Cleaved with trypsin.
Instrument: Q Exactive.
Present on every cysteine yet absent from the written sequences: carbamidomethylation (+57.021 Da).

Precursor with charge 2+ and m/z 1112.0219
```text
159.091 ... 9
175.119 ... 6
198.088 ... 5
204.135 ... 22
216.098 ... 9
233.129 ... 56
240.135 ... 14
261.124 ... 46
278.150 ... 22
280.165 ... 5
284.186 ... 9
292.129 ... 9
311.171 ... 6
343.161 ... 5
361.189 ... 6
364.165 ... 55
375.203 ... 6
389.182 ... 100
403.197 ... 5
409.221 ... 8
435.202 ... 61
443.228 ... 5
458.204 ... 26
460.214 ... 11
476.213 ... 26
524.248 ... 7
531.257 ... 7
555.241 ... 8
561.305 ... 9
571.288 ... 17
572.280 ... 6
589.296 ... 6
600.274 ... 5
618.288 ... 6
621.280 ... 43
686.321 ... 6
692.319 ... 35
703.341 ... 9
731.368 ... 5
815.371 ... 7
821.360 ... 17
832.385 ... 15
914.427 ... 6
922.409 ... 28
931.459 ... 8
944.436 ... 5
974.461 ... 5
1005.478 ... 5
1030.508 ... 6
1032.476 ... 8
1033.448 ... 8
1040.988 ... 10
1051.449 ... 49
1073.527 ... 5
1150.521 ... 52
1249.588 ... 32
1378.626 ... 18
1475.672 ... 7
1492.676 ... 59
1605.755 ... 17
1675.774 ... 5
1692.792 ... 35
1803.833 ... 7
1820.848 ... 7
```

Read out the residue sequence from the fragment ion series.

The precursor at m/z 1112.0219, charge 2+, has a neutral mass of 2222.029 Da.

Take water plus a proton (19.018) as the start and read the y series from the C-terminus:
y2 204.135: +185.117 = tentatively G + K, order unknown
y3 364.165: +160.030 = C(+57.02)
y4 435.202: +71.037 = A
y5 621.280: +186.078 = W
y6 692.319: +71.039 = A
y7 821.360: +129.041 = E
y8 922.409: +101.049 = T
y9 1051.449: +129.040 = E
y10 1150.521: +99.072 = V
y11 1249.588: +99.067 = V
y12 1378.626: +129.038 = E
y13 1492.676: +114.050 = N
y14 1605.755: +113.079 = L/I
y15 1692.792: +87.037 = S
y16 1820.848: +128.056 = Q
Step from the last y ion to MH+: 402.19 = a stretch of undetermined residues

b series from the N-terminal end, starting value H+ (1.007):
b ion 240.135: +239.128 = a stretch of undetermined residues
b ion 403.197: +163.062 = Y
b ion 531.257: +128.060 = Q
b ion 618.288: +87.031 = S
b ion 731.368: +113.080 = L/I
b ion 974.461: +243.093 = tentatively D + Q, or E + N, or G + W, order unknown
b ion 1073.527: +99.066 = V

The steps fix [239.128]YQSLNEVVETEAWAC[185.117], where a mass stands for residues that they leave open. L stands for leucine or isoleucine, which have the same mass.

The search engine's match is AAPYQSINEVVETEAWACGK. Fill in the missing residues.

AAP accounts for the 239.128 gap (calc. 239.127).
GK accounts for the 185.117 gap (calc. 185.116).
Calculated mass 2222.031 Da; observed 2222.029 Da.

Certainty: very strong
Peak identities:
159.091,imm W
198.088,QS-H2O internal
204.135,y2
216.098,QS internal
233.129,PY-CO internal
240.135,b3
261.124,PY internal
292.129,YQ internal
343.161,NEV internal
364.165,y3
375.203,a4
389.182,PYQ internal
403.197,b4
435.202,y4
443.228,QSIN internal
458.204,EAWA internal
476.213,PYQS internal
531.257,b5
589.296,PYQSI internal
600.274,b6-H2O
618.288,b6
621.280,y5
692.319,y6
703.341,PYQSIN internal
731.368,b7
821.360,y7
922.409,y8
974.461,b9
1032.476,y18-NH3 2+
1033.448,y9-H2O
1040.988,y18 2+
1051.449,y9
1073.527,b10
1150.521,y10
1249.588,y11
1378.626,y12
1492.676,y13
1605.755,y14
1675.774,y15-NH3
1692.792,y15
1803.833,y16-NH3
1820.848,y16